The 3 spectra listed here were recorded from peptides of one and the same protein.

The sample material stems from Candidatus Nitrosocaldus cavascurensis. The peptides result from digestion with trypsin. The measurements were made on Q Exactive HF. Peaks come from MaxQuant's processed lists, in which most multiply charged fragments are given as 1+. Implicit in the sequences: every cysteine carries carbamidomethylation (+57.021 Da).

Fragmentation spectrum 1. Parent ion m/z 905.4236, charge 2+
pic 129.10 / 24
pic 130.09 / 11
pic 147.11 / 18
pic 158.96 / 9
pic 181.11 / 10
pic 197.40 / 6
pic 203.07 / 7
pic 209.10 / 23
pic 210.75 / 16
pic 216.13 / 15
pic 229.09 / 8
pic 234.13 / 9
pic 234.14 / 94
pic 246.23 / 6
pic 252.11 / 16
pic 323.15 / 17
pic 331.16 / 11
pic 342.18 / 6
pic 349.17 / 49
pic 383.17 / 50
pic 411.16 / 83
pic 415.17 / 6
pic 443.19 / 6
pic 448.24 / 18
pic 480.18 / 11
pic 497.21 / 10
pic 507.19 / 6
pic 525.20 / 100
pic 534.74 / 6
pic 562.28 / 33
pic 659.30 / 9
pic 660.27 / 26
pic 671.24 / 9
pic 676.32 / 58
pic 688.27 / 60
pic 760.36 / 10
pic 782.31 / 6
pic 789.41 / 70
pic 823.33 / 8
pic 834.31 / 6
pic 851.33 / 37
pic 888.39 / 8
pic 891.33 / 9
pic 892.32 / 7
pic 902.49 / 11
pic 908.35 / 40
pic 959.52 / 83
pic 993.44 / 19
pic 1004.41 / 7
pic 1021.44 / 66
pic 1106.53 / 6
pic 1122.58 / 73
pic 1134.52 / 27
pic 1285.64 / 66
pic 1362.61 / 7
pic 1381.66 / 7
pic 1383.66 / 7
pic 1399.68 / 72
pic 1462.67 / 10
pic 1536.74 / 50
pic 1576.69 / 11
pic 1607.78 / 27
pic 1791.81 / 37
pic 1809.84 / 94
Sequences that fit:
1) SDAHNYYGILNNVDSK: 99%
Matched peaks: 525.20 is b5, 234.14 is y2, 1809.84 is precursor, 959.52 is y9, 411.16 is b4, 1122.58 is y10, 1399.68 is y12, 789.41 is y7, 1021.44 is b9, 1285.64 is y11, 688.27 is b6, 676.32 is y6, 383.17 is a4, 1536.74 is y13, 349.17 is y3, 908.35 is b8, 851.33 is b7, 562.28 is y5, 1134.52 is b10, 1607.78 is y14, 660.27 is a6, 129.10 is y1-H2O, 209.10 is int(AH), 993.44 is a9, 147.11 is y1, 448.24 is y4, 323.15 is int(AHN), 252.11 is int(HN), 216.13 is y2-H2O, 331.16 is y3-H2O, 1576.69 is b14, 130.09 is y1-NH3, 902.49 is y8, 181.11 is int(AH-CO), 497.21 is a5, 760.36 is y13-NH3++, 671.24 is b6-NH3, 891.33 is b8-NH3, 659.30 is y6-NH3, 823.33 is a7, 229.09 is int(NN), 1004.41 is b9-NH3, 203.07 is b2, 1362.61 is b12, 1381.66 is y12-H2O, 507.19 is b5-H2O, 415.17 is int(HNY), 834.31 is b7-NH3, 342.18 is int(LNN), 443.19 is int(NNVD)

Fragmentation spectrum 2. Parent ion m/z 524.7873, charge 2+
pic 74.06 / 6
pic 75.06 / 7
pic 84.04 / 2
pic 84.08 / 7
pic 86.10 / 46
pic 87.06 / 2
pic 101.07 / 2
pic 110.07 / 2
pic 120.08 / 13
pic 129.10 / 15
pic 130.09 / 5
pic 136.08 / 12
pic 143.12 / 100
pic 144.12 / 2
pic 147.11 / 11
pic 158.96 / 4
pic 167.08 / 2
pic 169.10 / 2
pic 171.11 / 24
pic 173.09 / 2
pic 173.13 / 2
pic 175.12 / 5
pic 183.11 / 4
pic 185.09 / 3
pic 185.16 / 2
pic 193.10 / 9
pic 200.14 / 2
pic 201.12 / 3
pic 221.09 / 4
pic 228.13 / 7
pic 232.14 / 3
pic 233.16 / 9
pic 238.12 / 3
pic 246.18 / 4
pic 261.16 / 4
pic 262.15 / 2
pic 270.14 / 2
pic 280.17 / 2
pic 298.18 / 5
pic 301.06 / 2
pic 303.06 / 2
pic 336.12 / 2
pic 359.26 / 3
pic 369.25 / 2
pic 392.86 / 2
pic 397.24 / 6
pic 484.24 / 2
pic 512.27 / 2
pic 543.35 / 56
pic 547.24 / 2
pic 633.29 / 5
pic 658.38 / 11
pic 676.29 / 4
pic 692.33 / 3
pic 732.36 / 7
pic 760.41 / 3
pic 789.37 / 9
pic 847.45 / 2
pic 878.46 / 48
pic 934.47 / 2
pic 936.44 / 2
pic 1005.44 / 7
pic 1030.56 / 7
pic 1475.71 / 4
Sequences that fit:
1) GIGYDPSLVK: 99%
Matched peaks: 143.12 is a2, 543.35 is y5, 878.46 is y8, 86.10 is imm. L/I, 171.11 is b2, 129.10 is y1-H2O, 136.08 is imm. Y, 658.38 is y6, 147.11 is y1, 193.10 is int(GY-CO), 228.13 is b3, 84.08 is imm. K-NH3, 397.24 is int(PSLV), 130.09 is y1-NH3, 298.18 is int(PSL), 246.18 is y2, 183.11 is int(SL-H2O), 221.09 is int(GY), 201.12 is int(SL), 359.26 is y3, 185.09 is int(PS), 173.13 is int(SL-CO), 280.17 is int(PSL-H2O), 336.12 is int(GYD), 167.08 is int(PS-H2O), 200.14 is a3

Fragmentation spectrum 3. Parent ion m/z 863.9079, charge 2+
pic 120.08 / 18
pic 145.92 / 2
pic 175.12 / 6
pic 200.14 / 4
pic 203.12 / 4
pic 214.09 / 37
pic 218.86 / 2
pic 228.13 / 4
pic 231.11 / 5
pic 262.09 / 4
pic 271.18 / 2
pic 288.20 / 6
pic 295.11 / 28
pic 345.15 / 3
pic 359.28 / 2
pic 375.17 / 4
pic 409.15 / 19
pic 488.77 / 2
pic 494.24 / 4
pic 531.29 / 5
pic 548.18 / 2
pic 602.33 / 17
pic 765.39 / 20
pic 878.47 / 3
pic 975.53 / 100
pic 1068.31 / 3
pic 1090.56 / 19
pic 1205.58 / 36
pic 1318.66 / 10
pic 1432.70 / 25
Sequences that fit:
1) FM[Oxidation]NLDDPLYANELR: 99%
Matched peaks: 975.53 is y8, 1205.58 is y10, 295.11 is b2, 1432.70 is y12, 765.39 is y6, 1090.56 is y9, 409.15 is b3, 120.08 is imm. F, 602.33 is y5, 1318.66 is y11, 288.20 is y2, 175.12 is y1, 231.11 is b2-CH4SO, 531.29 is y4, 375.17 is int(M[Oxidation]NL), 262.09 is int(M[Oxidation]N), 228.13 is int(NL), 200.14 is int(NL-CO), 345.15 is b3-CH4SO, 878.47 is y7, 271.18 is y2-NH3

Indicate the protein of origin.
Putative subtilase family protein (NCAV_0189, A0A2K5AP55).